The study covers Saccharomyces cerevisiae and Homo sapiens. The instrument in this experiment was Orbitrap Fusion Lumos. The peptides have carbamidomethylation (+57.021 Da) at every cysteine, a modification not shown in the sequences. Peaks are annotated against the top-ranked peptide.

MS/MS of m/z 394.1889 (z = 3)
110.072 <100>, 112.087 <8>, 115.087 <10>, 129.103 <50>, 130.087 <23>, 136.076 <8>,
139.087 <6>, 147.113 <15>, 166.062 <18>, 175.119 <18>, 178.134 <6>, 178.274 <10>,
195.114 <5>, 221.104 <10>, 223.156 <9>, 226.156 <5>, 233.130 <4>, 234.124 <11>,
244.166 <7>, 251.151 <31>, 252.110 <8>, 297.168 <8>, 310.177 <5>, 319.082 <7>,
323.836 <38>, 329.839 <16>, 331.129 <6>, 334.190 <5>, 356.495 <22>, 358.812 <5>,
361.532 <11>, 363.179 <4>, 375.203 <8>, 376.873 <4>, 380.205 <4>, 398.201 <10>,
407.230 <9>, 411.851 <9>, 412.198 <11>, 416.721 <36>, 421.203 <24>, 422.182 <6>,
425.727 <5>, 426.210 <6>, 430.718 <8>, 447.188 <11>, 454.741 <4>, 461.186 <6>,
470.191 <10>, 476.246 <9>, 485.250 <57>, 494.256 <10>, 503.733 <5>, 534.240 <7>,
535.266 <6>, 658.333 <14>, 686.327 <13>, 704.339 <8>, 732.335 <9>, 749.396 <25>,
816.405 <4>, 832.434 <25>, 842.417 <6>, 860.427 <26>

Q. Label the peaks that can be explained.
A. [(147.113, "y1 +K"), (310.177, "y2 +Y"), (407.230, "y3 +P"), (749.396, "y6 +GER"), (375.203, "y6++"), (534.240, "y8++ +HT(+79.97)"), (356.495, "y8+++"), (251.151, "b2 +IH"), (129.103, "y1-H2O"), (130.087, "y1-NH3"), (832.434, "y7-H3PO4"), (416.721, "y7-H3PO4++"), (485.250, "y8-H3PO4++"), (334.190, "b3-H3PO4"), (223.156, "a2"), (361.532, "p-H3PO4+++"), (319.082, "int(HT(+79.97))"), (110.072, "Imm-H"), (112.087, "Imm-R-NH3"), (136.076, "Imm-Y")]

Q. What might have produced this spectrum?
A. IHT(+79.97)GERPYK
How sure: secure
Competing matches: n/a